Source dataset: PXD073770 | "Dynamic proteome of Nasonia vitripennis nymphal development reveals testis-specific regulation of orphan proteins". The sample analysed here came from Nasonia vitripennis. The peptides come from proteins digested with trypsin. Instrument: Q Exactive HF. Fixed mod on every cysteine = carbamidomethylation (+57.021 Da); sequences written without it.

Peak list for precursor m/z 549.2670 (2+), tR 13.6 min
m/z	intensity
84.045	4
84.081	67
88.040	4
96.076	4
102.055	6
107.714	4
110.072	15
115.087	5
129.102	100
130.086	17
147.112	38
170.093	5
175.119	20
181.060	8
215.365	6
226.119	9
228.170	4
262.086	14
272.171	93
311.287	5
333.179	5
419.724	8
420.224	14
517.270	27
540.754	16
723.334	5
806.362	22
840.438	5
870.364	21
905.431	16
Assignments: 147.112 is y1 +K | 333.179 is y3 +GE | 723.334 is y6 +ENF | 870.364 is y7 +M(ox) | 228.170 is b2 +KV | 129.102 is y1-H2O | 130.086 is y1-NH3 | 806.362 is y7-CH4SO | 905.431 is y8-CH4SO | 517.270 is prec-CH4SO^2+ | 540.754 is prec-NH3^2+ | 84.045 is immonium E-H2O | 84.081 is immonium K-NH3 | 102.055 is immonium E
Ranked matches:
- KVM(ox)ENFGEK (99%)
Modified residues: oxidation on M3
Error: -2.6 ppm
Bonds covered: 4 of 8
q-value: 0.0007
Neutral mass: 1096.519 Da